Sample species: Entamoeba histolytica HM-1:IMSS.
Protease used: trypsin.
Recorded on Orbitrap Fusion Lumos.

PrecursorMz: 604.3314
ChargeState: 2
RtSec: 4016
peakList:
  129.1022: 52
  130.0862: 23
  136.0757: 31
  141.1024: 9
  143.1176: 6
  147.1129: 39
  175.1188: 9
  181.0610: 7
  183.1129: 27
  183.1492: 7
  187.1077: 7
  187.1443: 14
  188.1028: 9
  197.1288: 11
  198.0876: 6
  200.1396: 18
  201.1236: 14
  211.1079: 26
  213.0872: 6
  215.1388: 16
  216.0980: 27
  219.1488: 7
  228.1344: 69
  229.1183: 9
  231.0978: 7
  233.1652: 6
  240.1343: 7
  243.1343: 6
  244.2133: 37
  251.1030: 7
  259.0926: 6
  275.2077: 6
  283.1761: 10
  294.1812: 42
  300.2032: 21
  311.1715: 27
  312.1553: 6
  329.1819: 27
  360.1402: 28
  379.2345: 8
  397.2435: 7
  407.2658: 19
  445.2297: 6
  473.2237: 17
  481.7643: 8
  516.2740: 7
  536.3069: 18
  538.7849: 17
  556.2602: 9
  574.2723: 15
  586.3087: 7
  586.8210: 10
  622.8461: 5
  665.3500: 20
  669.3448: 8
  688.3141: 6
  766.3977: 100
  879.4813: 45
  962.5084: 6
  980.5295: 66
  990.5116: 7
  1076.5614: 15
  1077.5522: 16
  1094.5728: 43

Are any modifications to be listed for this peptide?
No, none.

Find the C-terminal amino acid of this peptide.
Lysine, symbol K.

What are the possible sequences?
* INTLTEEIFK [0.99]

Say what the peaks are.
m/z 129.1022: y1-H2O
m/z 130.0862: y1-NH3
m/z 147.1129: y1
m/z 187.1443: internal TL-CO
m/z 188.1028: internal NT-CO
m/z 197.1288: internal TL-H2O
m/z 198.0876: internal NT-H2O
m/z 200.1396: a2
m/z 211.1079: b2-NH3
m/z 213.0872: internal TE-H2O
m/z 215.1388: internal TL
m/z 216.0980: internal NT
m/z 228.1344: b2
m/z 231.0978: internal TE
m/z 243.1343: internal EI
m/z 259.0926: internal EE
m/z 294.1812: y2
m/z 311.1715: b3-H2O
m/z 312.1553: b3-NH3
m/z 329.1819: b3
m/z 360.1402: internal TEE
m/z 407.2658: y3
m/z 445.2297: internal TLTE
m/z 473.2237: internal LTEE
m/z 481.7643: y8-H2O(2+)
m/z 536.3069: y4
m/z 538.7849: y9-H2O(2+)
m/z 665.3500: y5
m/z 766.3977: y6
m/z 879.4813: y7
m/z 980.5295: y8
m/z 1076.5614: y9-H2O
m/z 1077.5522: y9-NH3
m/z 1094.5728: y9

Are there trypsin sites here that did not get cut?
None present.

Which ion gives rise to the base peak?
Peak at m/z 766.3977, assigned y6: the last 6 residues (TEEIFK), charge 1+.

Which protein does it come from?
Ras GTPase-activating protein, putative (EHI_182780, C4LV59), residues 371 to 380.

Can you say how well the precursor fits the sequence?
m/z (calc) = 604.3321; error = -1.1 ppm.